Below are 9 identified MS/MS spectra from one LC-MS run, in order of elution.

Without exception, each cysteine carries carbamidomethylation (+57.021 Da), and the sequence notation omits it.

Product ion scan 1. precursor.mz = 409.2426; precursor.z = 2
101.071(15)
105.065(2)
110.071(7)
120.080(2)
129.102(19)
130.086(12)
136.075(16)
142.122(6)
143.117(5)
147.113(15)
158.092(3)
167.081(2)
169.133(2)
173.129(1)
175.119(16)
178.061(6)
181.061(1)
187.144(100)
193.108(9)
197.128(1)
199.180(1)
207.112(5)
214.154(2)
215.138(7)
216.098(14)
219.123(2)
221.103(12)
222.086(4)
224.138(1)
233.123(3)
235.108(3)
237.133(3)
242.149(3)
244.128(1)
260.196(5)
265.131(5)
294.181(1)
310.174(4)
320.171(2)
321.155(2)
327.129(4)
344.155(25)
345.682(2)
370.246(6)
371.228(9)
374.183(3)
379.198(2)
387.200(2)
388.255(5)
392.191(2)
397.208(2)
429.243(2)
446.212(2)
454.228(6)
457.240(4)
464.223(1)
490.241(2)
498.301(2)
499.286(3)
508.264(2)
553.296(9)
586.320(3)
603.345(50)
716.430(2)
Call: TISQQIK
Confidence: strong
Bond coverage: 5 of 6
Fragment ions: a2 = 187.144; y5 = 603.345; internal SQQ = 344.155; y1-H2O = 129.102; y1 = 147.113; imm. Q = 101.071; internal SQ = 216.098; y1-NH3 = 130.086; y3-NH3 = 371.228; b2 = 215.138; y3-H2O = 370.246; y3 = 388.255; y2 = 260.196; internal ISQQ = 457.240; y4-NH3 = 499.286; internal QI = 242.149; y5-NH3 = 586.320; internal QI-CO = 214.154; y6 = 716.430; y4-H2O = 498.301; b2-H2O = 197.128

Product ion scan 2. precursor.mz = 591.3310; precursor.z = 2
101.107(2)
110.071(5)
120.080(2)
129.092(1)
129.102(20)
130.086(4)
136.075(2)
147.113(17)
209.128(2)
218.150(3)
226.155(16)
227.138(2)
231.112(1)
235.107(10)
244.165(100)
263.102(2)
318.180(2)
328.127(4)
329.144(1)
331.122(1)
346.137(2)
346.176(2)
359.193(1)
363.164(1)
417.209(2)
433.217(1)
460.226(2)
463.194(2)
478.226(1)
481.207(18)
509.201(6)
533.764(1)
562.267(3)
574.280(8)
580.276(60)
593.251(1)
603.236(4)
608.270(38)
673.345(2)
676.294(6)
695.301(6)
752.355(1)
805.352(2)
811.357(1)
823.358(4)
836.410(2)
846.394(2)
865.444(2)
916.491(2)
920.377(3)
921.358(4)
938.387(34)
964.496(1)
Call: HKELEDLVAK
Confidence: strong
Bond coverage: 5 of 9
Fragment ions: y1-H2O = 129.102; y1 = 147.113; imm. H = 110.071; y1-NH3 = 130.086; y2 = 218.150; imm. K = 101.107; y8 = 916.491; b7 = 865.444; b6 = 752.355; b7^2 = 433.217; b8 = 964.496

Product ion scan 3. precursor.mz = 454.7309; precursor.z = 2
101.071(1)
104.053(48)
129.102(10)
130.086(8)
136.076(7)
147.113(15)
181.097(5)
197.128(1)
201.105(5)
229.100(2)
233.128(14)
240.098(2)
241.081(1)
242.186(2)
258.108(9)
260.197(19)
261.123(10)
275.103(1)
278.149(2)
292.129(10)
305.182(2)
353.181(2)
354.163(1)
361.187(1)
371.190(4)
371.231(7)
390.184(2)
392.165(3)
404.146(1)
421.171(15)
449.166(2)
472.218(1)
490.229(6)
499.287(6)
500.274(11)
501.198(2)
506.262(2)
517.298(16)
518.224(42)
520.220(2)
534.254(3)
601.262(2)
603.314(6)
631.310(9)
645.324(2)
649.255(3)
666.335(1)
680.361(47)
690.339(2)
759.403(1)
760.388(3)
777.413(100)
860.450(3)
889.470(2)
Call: MPYQEIK
Confidence: very strong
Bond coverage: 6 of 6
Fragment ions: y6 = 777.413; imm. M = 104.053; y5 = 680.361; internal PYQE = 518.224; y2 = 260.197; y4 = 517.298; internal YQE = 421.171; y1 = 147.113; internal PY-CO = 233.128; y4-NH3 = 500.274; y1-H2O = 129.102; internal YQ = 292.129; internal PY = 261.123; internal PYQEI = 631.310; internal QE = 258.108; y1-NH3 = 130.086; imm. Y = 136.076; y3-H2O = 371.231; y4-H2O = 499.287; a2 = 201.105; internal QEI = 371.190; b3 = 392.165; internal YQEI = 534.254; y6-NH3 = 760.388; internal QEI-H2O = 353.181; b4 = 520.220; b2 = 229.100; internal QE-H2O = 240.098; y2-H2O = 242.186; imm. Q = 101.071; y6-H2O = 759.403

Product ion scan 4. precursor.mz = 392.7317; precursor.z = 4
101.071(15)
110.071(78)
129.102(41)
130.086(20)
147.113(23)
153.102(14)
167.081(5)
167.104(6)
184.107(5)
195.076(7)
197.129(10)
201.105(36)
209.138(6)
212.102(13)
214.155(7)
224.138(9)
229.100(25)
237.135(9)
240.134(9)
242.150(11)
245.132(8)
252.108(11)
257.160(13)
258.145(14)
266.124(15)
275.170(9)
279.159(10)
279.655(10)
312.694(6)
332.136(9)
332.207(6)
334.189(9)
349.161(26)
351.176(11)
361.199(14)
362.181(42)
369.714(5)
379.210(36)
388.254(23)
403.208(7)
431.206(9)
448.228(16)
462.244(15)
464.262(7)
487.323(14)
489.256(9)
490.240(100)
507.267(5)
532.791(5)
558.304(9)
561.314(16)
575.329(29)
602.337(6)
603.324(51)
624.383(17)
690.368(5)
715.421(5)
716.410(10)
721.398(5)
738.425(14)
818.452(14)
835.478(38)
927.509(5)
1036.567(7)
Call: QLHQLLPNHVLQK
Confidence: very strong
Bond coverage: 10 of 12
Fragment ions: b4-NH3 = 490.240; imm. H = 110.071; b5-NH3 = 603.324; b3-NH3 = 362.181; y1-H2O = 129.102; y7 = 835.478; b3 = 379.210; internal PNH = 349.161; y1 = 147.113; y3 = 388.254; y1-NH3 = 130.086; y5 = 624.383; internal PNHV = 448.228; internal PNHVL = 561.314; internal LPNH = 462.244; internal HQ = 266.124; a1 = 101.071; y2-NH3 = 258.145; b9^3 = 361.199; y7-NH3 = 818.452; y6 = 738.425; y4 = 487.323; internal PN = 212.102; y2-H2O = 257.160; internal NH = 252.108; b2 = 242.150; internal NHV = 351.176; b6-NH3 = 716.410; internal HV = 237.135; b4-H2O = 489.256; y2 = 275.170; b2-H2O = 224.138; b4-H2O^2 = 245.132; internal NHVL = 464.262; a2 = 214.155; b5-H2O = 602.337; internal HV-CO = 209.138; y5^2 = 312.694; b6-H2O = 715.421; y6^2 = 369.714; b4 = 507.267; internal PN-CO = 184.107; b8-NH3 = 927.509; y6-NH3 = 721.398

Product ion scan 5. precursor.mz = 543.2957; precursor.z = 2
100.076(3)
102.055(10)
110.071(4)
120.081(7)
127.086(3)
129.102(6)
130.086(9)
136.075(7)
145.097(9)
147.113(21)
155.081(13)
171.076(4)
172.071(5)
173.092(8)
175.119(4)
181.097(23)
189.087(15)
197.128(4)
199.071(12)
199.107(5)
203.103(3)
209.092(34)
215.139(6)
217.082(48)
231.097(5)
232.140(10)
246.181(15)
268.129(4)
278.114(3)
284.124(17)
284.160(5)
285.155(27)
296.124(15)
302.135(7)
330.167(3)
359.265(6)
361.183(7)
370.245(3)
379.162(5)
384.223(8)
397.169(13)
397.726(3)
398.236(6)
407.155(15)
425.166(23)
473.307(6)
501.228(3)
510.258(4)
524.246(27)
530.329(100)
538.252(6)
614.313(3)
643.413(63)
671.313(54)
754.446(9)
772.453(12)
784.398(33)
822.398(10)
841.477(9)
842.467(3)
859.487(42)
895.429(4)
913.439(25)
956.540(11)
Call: EPSEIGNLVK
Confidence: very strong
Bond coverage: 9 of 9
Fragment ions: y5 = 530.329; y6 = 643.413; internal SE = 217.082; y8 = 859.487; b2-H2O = 209.092; internal IGN = 285.155; b4-H2O = 425.166; y1 = 147.113; y2 = 246.181; internal SE-CO = 189.087; b3-H2O = 296.124; internal SE-H2O = 199.071; y7 = 772.453; y9 = 956.540; b8-H2O = 822.398; a1 = 102.055; y7-H2O = 754.446; y8-H2O = 841.477; y1-NH3 = 130.086; internal GNLV = 384.223; y3 = 359.265; y1-H2O = 129.102; b5-H2O = 538.252; internal IGNL = 398.236; y4 = 473.307; a2 = 199.107; internal GN = 172.071; internal SEI = 330.167; y8-NH3 = 842.467

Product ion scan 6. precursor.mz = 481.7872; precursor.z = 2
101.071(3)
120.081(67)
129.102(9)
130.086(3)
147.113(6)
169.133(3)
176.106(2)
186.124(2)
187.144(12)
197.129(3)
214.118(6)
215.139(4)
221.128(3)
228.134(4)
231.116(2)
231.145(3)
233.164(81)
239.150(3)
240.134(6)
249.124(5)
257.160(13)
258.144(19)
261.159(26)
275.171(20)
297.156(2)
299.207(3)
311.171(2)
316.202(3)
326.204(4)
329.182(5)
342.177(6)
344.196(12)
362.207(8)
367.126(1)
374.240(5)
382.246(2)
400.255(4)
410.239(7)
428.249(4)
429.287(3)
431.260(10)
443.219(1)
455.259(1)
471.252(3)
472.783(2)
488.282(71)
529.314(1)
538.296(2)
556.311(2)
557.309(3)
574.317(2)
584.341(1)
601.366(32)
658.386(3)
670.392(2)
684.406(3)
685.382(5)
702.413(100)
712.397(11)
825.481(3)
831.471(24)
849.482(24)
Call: LFTIGGVQK
Confidence: very strong
Bond coverage: 8 of 8
Fragment ions: y7 = 702.413; a2 = 233.164; y5 = 488.282; imm. F = 120.081; y6 = 601.366; b2 = 261.159; y8 = 849.482; y8-H2O = 831.471; y2 = 275.171; y2-NH3 = 258.144; y2-H2O = 257.160; b3-H2O = 344.196; internal TI-CO = 187.144; y4 = 431.260; y1-H2O = 129.102; b3 = 362.207; internal GGV = 214.118; y1 = 147.113; internal GGVQ = 342.177; y3 = 374.240; y7-NH3 = 685.382; internal FT = 249.124; internal TIGG = 329.182; internal VQ = 228.134; internal TI = 215.139; y1-NH3 = 130.086; internal TI-H2O = 197.129; imm. Q = 101.071; y5-NH3 = 471.252; internal FT-CO = 221.128; y7-H2O = 684.406; precursor-H2O^2 = 472.783; b7-H2O = 670.392; y6-NH3 = 584.341

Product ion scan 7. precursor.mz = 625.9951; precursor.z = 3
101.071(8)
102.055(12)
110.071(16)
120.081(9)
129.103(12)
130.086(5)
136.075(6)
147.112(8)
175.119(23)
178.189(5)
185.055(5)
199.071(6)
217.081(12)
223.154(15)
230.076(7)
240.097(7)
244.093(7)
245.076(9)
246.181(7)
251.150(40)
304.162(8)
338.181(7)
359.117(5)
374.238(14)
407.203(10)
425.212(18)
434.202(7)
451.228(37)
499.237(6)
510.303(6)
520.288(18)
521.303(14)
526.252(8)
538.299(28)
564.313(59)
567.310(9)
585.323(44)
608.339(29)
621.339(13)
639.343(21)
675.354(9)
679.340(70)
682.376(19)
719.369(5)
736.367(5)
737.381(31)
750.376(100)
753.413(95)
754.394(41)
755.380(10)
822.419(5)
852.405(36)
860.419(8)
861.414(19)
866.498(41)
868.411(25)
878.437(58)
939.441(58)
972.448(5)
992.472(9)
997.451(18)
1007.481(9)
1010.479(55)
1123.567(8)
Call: KVLEDPAIASDESFGAVK
Confidence: very strong
Bond coverage: 12 of 17
Fragment ions: b7 = 753.413; y9 = 939.441; y10 = 1010.479; b5 = 585.323; b8 = 866.498; y8 = 852.405; y7 = 737.381; y6 = 608.339; b6 = 682.376; y4 = 374.238; y5 = 521.303; imm. E = 102.055; y1-H2O = 129.103; y10-H2O = 992.472; b5-H2O = 567.310; imm. F = 120.081; y11 = 1123.567; y1 = 147.112; y2 = 246.181; y7-H2O = 719.369; y1-NH3 = 130.086

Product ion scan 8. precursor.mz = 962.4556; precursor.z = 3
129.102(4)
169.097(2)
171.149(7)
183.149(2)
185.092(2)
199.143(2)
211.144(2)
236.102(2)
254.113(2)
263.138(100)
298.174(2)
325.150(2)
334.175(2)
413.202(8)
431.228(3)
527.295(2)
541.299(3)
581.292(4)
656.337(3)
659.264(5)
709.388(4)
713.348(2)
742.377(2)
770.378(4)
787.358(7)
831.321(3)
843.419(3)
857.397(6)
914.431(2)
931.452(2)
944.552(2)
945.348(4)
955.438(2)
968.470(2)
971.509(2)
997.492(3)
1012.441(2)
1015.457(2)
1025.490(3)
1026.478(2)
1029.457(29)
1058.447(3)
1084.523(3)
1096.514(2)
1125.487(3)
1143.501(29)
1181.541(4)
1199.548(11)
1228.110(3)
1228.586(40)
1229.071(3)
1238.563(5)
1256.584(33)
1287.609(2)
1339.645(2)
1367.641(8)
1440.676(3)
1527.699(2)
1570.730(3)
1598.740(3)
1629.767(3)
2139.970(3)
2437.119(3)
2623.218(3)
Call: VVGDRENGSDNLPSSAGSGDKPLSDPAPF
Confidence: very strong
Bond coverage: 17 of 28
Fragment ions: y2 = 263.138; a12 = 1228.586; b12 = 1256.584; b10 = 1029.457; b11 = 1143.501; internal PLSD = 413.202; a2 = 171.149; b12-H2O = 1238.563; internal PLSDPA = 581.292; b7 = 770.378; y17 = 1629.767; b27 = 2623.218; b25-H2O = 2437.119; b16 = 1598.740; b14 = 1440.676; y4 = 431.228; y8 = 843.419; b22 = 2139.970; b6 = 656.337; b11-H2O = 1125.487; y13 = 1287.609; b2 = 199.143; internal LP = 211.144; b9 = 914.431; internal LP-CO = 183.149; b5 = 527.295; y3 = 334.175; b15 = 1527.699; y9 = 971.509; internal PA = 169.097; internal PS = 185.092; a7 = 742.377; internal LPS = 298.174

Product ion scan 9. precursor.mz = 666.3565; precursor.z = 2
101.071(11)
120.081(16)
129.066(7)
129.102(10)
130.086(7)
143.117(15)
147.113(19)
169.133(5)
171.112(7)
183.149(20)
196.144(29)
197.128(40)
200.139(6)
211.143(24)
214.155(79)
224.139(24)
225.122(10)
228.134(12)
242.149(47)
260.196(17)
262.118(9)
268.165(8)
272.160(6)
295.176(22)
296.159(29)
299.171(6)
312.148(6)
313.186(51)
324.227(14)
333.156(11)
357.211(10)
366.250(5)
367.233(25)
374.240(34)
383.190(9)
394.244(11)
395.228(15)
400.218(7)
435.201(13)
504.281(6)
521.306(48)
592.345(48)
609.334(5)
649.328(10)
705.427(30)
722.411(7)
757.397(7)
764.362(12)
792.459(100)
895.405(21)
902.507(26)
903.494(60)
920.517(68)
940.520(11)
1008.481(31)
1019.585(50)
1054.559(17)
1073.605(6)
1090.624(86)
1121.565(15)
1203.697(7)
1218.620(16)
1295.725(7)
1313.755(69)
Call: LPLLMDTICQK
Confidence: strong
Bond coverage: 8 of 10
Fragment ions: y8 = 1008.481; b2 = 211.143; y7 = 895.405; a2 = 183.149; y1 = 147.113; y10 = 1218.620; y9 = 1121.565; b3 = 324.227; y3 = 435.201; y6 = 764.362; imm. Q = 101.071; y1-H2O = 129.102; y5 = 649.328; y1-NH3 = 130.086

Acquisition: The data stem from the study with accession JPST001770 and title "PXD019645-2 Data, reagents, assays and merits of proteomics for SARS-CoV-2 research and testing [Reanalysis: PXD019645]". Enzyme used for proteolysis: trypsin. The mass spectrometer was Orbitrap Fusion Lumos.